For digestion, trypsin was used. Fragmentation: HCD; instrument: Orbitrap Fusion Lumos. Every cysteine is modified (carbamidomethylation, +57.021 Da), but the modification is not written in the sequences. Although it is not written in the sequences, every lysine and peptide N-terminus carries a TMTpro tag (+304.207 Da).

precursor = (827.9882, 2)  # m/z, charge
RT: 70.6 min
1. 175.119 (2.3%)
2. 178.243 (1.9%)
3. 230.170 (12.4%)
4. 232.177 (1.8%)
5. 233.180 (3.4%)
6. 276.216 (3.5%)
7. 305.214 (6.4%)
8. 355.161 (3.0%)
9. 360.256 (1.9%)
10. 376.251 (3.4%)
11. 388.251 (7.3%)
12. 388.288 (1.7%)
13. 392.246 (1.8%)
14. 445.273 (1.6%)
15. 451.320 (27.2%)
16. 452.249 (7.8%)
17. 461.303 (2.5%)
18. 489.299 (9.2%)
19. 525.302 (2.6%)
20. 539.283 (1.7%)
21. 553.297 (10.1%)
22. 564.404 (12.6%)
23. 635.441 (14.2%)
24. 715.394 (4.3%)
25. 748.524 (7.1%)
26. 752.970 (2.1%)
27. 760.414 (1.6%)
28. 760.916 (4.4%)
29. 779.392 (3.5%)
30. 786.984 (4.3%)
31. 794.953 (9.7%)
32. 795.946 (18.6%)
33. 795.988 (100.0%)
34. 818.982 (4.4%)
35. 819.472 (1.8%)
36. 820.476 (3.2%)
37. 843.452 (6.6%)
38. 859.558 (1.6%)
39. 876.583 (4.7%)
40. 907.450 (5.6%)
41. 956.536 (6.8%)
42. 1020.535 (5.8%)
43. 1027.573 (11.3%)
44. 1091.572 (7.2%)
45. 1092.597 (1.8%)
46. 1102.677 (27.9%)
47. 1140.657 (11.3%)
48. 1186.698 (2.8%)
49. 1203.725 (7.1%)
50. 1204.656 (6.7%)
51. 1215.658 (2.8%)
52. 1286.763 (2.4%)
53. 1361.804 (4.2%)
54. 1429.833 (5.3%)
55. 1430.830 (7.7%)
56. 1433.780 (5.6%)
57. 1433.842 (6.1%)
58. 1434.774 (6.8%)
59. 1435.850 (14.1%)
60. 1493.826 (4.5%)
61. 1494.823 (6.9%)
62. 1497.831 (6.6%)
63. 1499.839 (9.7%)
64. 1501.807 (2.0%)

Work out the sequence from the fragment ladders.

The precursor at m/z 827.9882, charge 2+, has a neutral mass of 1653.962 Da.

y series read C-terminus first; origin at water plus a proton (19.018):
y1 451.320: +432.302 = K(+304.21)
y2 564.404: +113.084 = L/I
y3 635.441: +71.037 = A
y4 748.524: +113.083 = L/I
y5 876.583: +128.059 = Q
y7 1102.677: +226.094 = a gap that fits E + P (order open)
y8 1203.725: +101.048 = T
Subtract the last y ion from the whole peptide (MH+): 451.24 = M(+15.99) with the terminal +304.21

b series (read from the N-terminus; start 1.007, a proton):
b1 452.249: +451.242 = M(+15.99) with the terminal +304.21
b2 553.297: +101.048 = T
b4 779.392: +226.095 = a gap that fits E + P (order open)
b5 907.450: +128.058 = Q
b6 1020.535: +113.085 = L/I
b7 1091.572: +71.037 = A
b8 1204.656: +113.084 = L/I
Step from the last b ion to MH+ less water: 432.30 = K(+304.21)

That gives M[Oxidation]T<gap 226.095>QLALK; these steps do not settle the rest. L = Leu or Ile.

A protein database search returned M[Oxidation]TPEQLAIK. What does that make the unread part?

The gap of 226.095 is PE, calculated 226.095.
Peptide mass: 1653.962 Da (calculated).

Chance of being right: 99%
Explained peaks:
y(1) +K: 451.32
y(2) +I: 564.40
y(3) +A: 635.44
y(4) +L: 748.52
y(5) +Q: 876.58
y(7) +PE: 1102.68
y(8) +T: 1203.73
b(1) +M[Oxidation]: 452.25
b(2) +T: 553.30
b(4) +PE: 779.39
b(5) +Q: 907.45
b(6) +L: 1020.54
b(7) +A: 1091.57
b(8) +I: 1204.66
y(5)-NH3: 859.56
y(8)-NH3: 1186.70
b(2)-CH4SO: 489.30
b(4)-CH4SO: 715.39
b(5)-CH4SO: 843.45
b(6)-CH4SO: 956.54
b(7)-CH4SO: 1027.57
b(8)-CH4SO: 1140.66
a(2): 525.30
precursor-CH4SO²⁺: 795.99
precursor-H2O²⁺: 818.98
precursor-NH3²⁺: 819.47
int. PEQ: 355.16
int. PEQLA: 539.28
intact tag: 305.21